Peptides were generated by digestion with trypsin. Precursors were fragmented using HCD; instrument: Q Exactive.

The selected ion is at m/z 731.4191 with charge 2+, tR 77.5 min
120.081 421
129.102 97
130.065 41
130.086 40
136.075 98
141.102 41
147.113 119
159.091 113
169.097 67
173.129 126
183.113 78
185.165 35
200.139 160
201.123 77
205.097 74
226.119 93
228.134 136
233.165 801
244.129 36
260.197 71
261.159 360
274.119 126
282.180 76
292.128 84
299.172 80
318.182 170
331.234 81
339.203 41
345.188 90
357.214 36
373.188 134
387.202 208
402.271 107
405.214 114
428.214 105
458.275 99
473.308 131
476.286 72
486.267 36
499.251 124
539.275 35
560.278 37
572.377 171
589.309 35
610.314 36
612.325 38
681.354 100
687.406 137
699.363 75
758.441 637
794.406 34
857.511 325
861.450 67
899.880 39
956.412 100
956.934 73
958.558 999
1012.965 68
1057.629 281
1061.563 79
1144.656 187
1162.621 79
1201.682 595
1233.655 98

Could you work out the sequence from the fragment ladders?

Since the precursor at m/z 731.4191 has charge 2+, its neutral mass is 1460.824 Da.

The y-ion series, read from the C-terminus, with a start of 19.018 (water plus a proton):
y1 147.113: +128.095 = K
y2 260.197: +113.084 = L/I
y3 331.234: +71.037 = A
y4 402.271: +71.037 = A
y5 473.308: +71.037 = A
y6 572.377: +99.069 = V
y7 687.406: +115.029 = D
y8 758.441: +71.035 = A
y9 857.511: +99.070 = V
y10 958.558: +101.047 = T
y11 1057.629: +99.071 = V
y12 1144.656: +87.027 = S
y13 1201.682: +57.026 = G
Beyond the last y ion, up to the whole peptide (MH+): 260.15 = a gap consistent with F + L/I

The b-ion series, read from the N-terminus, with a start of 1.007 (one proton):
b2 261.159: +260.152 = a gap consistent with F + L/I
b3 318.182: +57.023 = G
b4 405.214: +87.032 = S

These steps get as far as <260.152>GSVTVADVAAALK, leaving the gaps open. Read L as L or I.

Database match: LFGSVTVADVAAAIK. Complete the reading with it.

260.152: LF, 260.152 by calculation
Whole peptide: calculated 1460.824 Da, measured 1460.824.

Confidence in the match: 0.99
Labelled peaks:
120.081	imm. F
129.102	y1-H2O
130.086	y1-NH3
147.113	y1
173.129	internal VT-CO
183.113	internal VT-H2O
201.123	internal VT
205.097	internal FG
226.119	internal GSV-H2O
233.165	a2
244.129	internal GSV
260.197	y2
261.159	b2
274.119	internal FGS-H2O
292.128	internal FGS
318.182	b3
331.234	y3
387.202	b4-H2O
402.271	y4
405.214	b4
473.308	y5
486.267	b5-H2O
572.377	y6
687.406	y7
758.441	y8
857.511	y9
958.558	y10
1057.629	y11
1144.656	y12
1201.682	y13